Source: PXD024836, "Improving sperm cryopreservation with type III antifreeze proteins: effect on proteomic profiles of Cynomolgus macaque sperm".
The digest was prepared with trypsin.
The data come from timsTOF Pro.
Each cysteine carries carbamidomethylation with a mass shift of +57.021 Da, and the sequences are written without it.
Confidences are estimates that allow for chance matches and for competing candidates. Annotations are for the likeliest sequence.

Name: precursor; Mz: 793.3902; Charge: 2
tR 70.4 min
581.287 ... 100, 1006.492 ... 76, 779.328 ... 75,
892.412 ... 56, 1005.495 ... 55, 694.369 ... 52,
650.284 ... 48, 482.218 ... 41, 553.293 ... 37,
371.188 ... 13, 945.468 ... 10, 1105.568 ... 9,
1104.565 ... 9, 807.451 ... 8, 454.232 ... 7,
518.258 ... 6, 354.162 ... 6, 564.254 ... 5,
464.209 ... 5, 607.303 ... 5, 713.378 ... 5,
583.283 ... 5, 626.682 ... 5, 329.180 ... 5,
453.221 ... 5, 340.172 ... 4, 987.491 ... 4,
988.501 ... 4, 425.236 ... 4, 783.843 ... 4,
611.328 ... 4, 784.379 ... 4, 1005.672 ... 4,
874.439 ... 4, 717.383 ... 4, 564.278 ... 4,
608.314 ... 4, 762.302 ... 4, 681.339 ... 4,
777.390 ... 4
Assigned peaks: 354.162 [b3]; 371.188 [internal-IEQ]; 464.209 [b4-H2O]; 482.218 [b4]; 553.293 [a5]; 564.254 [b5-NH3]; 581.287 [b5]; 650.284 [y5]; 681.339 [y11++]; 694.369 [b6]; 762.302 [y6-NH3]; 779.328 [y6]; 784.379 [prec-H2O++]; 807.451 [b7]; 892.412 [y7]; 987.491 [y8-H2O]; 988.501 [y8-H2O 13C]; 1005.495 [y8]; 1006.492 [b9-NH3]; 1104.565 [y9]; 1105.568 [y9 13C]
Best hit: (pyro)-QIEQVLIESEQMR [99%]
Chemical formula: C67H112N18O24S
Precursor error: -10.0 ppm
Intensity explained: 87%